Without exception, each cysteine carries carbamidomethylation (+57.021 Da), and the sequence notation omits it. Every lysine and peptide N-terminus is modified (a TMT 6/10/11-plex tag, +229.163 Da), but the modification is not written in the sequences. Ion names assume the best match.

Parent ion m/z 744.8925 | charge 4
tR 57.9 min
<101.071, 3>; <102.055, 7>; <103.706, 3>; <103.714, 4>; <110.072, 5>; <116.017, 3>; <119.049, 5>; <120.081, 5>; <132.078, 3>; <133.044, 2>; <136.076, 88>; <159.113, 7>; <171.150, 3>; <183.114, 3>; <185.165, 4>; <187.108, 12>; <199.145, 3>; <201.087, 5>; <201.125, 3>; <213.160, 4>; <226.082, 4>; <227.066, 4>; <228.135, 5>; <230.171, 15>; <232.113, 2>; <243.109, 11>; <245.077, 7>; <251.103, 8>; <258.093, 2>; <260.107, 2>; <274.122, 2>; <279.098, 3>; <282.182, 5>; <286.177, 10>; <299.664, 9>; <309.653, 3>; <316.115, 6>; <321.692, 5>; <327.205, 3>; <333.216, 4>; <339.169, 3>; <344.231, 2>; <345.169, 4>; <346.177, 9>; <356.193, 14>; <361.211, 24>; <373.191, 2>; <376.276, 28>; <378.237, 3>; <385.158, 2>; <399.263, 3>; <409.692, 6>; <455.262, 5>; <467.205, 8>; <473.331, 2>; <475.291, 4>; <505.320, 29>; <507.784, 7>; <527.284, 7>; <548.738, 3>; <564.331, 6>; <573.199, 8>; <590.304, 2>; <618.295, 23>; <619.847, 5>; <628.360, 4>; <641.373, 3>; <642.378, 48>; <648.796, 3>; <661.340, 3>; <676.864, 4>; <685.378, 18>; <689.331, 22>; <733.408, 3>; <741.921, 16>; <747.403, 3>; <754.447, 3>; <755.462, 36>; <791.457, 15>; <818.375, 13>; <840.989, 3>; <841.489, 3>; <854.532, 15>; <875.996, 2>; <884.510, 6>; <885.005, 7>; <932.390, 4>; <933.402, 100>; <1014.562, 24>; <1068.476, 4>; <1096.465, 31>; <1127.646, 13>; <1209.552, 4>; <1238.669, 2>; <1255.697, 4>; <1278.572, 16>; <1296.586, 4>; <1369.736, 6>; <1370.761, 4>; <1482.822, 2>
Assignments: 376.28 -> y1, 505.32 -> y2, 642.38 -> y3, 321.69 -> y3^2+, 755.46 -> y4, 378.24 -> y4^2+, 854.53 -> y5, 1014.56 -> y6, 507.78 -> y6^2+, 1127.65 -> y7, 564.33 -> y7^2+, 1255.70 -> y8, 628.36 -> y8^2+, 1369.74 -> y9, 685.38 -> y9^2+, 1482.82 -> y10, 741.92 -> y10^2+, 791.46 -> y11^2+, 840.99 -> y12^2+, 884.51 -> y13^2+, 361.21 -> b1, 618.30 -> b3, 689.33 -> b4, 818.38 -> b5, 933.40 -> b6, 1096.47 -> b7, 1209.55 -> b8, 1296.59 -> b9, 1238.67 -> y8-NH3, 619.85 -> y8-NH3^2+, 676.86 -> y9-NH3^2+, 733.41 -> y10-NH3^2+, 876.00 -> y13-NH3^2+, 1278.57 -> b9-H2O, 333.22 -> a1, 590.30 -> a3, 661.34 -> a4, 1068.48 -> a7, 159.11 -> internal SV-CO, 171.15 -> internal VV-CO, 183.11 -> internal LS-H2O, 185.17 -> internal VL-CO, 187.11 -> internal SV, 199.15 -> internal VV, 201.09 -> internal AE, 201.13 -> internal LS, 213.16 -> internal VL, 227.07 -> internal ED-H2O, 228.14 -> internal LN, 232.11 -> internal CV-CO, 243.11 -> internal NQ, 245.08 -> internal ED, 251.10 -> internal DY-CO, 258.09 -> internal PC, 260.11 -> internal CV, 274.12 -> internal LC, 279.10 -> internal DY, 286.18 -> internal SVV, 316.12 -> internal AED, 327.21 -> internal VLN, 356.19 -> internal LNQ, 373.19 -> internal LCV, 399.26 -> internal LSVV, 455.26 -> internal VLNQ, 573.20 -> internal PCAED, 101.07 -> imm. Q, 102.06 -> imm. E, 110.07 -> imm. H, 133.04 -> imm. C(cam), 136.08 -> imm. Y, 230.17 -> intact tag, 841.49 -> y12^2+ isotope, 885.01 -> y13^2+ isotope
Putative peptide: MPCAEDYLSVVLNQLCVLHEK
Reliability: near certain
Modified residues: only the fixed ones
Formula: C125[13C]8H216N30[15N]2O38S3
Calculated mass: 2975.5325 Da
Precursor error: +2.8 ppm
Share of listed intensity explained: 88%
Organism: Homo sapiens

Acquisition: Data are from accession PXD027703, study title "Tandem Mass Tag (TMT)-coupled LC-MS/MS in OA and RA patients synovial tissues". Sample source (organism): Homo sapiens. Sample conditions: run type: fraction series; material: synovial tissue; mixed groups: rheumatoid arthritis pools and osteoarthritis pools; extract: high pH reversed-phase peptide fraction. The digest was prepared with trypsin. Setup: Q Exactive, HCD.